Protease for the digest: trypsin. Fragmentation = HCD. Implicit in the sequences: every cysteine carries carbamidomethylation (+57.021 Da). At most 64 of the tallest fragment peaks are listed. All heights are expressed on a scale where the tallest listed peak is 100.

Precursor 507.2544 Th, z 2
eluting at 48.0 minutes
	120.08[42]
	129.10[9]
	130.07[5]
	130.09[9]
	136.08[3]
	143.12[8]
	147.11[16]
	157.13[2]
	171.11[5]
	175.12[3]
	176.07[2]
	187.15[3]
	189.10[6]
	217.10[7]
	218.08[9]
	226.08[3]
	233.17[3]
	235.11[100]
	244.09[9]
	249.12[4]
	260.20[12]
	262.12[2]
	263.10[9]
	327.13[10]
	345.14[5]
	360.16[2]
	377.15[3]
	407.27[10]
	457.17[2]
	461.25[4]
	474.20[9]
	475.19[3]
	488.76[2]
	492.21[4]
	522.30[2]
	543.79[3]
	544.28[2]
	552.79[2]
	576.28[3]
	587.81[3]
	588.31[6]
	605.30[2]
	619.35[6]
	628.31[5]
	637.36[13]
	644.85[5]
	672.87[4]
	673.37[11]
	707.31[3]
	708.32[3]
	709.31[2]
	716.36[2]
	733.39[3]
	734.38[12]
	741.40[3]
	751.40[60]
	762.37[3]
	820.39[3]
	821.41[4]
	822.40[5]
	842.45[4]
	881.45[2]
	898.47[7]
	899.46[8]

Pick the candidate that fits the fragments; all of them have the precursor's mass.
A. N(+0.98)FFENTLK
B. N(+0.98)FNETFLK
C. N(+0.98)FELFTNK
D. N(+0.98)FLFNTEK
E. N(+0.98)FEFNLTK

Answer: B
b and y ions that find a matching peak: 5 for A, 8 for B, 4 for C, 4 for D and 4 for E.

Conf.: confident, 99%
Matched peaks: y(1)+ = 147.11, y(2)+ = 260.20, y(3)+ = 407.27, y(5)+ = 637.36, y(6)+ = 751.40, y(7)+ = 898.47, b(2)+ = 263.10, b(3)+ = 377.15, y(1)-H2O+ = 129.10, y(1)-NH3+ = 130.09, y(5)-H2O+ = 619.35, y(6)-H2O+ = 733.39, y(6)-NH3+ = 734.38, y(7)-NH3+ = 881.45, a(2)+ = 235.11, internal NE-H2O = 226.08, internal NE = 244.09, internal TF = 249.12, internal FN = 262.12, internal NET-H2O = 327.13, internal NET = 345.14, internal FNET = 492.21, imm F = 120.08